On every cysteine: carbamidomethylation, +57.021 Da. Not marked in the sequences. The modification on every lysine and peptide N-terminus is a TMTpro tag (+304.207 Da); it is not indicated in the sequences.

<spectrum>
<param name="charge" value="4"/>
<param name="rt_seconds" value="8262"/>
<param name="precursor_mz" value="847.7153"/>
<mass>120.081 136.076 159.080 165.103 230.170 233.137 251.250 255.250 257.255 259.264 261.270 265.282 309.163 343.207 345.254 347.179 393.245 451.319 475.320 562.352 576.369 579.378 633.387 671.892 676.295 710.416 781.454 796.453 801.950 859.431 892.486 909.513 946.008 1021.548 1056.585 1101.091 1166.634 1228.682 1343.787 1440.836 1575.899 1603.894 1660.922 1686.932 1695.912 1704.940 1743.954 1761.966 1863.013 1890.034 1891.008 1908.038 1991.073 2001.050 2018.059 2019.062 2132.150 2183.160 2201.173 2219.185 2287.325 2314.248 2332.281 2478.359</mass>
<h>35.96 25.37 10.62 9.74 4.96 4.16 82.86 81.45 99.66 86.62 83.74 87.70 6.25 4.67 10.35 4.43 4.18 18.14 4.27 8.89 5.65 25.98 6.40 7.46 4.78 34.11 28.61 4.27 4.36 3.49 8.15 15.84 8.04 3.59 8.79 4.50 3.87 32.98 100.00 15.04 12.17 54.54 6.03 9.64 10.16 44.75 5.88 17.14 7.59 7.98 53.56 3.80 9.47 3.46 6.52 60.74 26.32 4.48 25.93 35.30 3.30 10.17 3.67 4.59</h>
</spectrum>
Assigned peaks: 120.081 immonium F, 136.076 immonium Y, 451.319 y1+, 475.320 b2+, 562.352 y2-NH3+, 576.369 b3+, 579.378 y2+, 633.387 b4+, 676.295 internal-PYTGEQ, 710.416 y3+, 781.454 y4+, 796.453 b5+, 892.486 y5-NH3+, 909.513 y5+, 946.008 b12++, 1056.585 y6+, 1101.091 b15-H2O++, 1166.634 b16++, 1343.787 b7+, 1440.836 b8+, 1575.899 a9+, 1603.894 b9+, 1686.932 b10-H2O+, 1704.940 b10+, 1743.954 b11-H2O+, 1761.966 b11+, 1863.013 a12+, 1891.008 b12+, 1991.073 a13+, 2001.050 b13-H2O+, 2019.062 b13+, 2132.150 b14+, 2201.173 b15-H2O+, 2219.185 b15+, 2314.248 b16-H2O+, 2332.281 b16+
Proposed peptide: AVTGYKDPYTGEQISLFQAMQK
Conf.: 0.99
Theoretical neutral mass: 3386.8366 Da
Precursor error: -1.3 ppm
Order not shown by the fragments: A1-V2, K6-D7

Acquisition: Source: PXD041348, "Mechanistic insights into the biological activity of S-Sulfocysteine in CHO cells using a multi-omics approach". Sample: Cricetulus griseus. Recorded for this sample: run type: fraction series; strain: CHO-K1 GS; material: cells; extract: tryptic peptides, high pH reversed-phase fraction; fraction: fraction 4. The proteins underwent trypsin digestion. Data were collected on timsTOF Pro.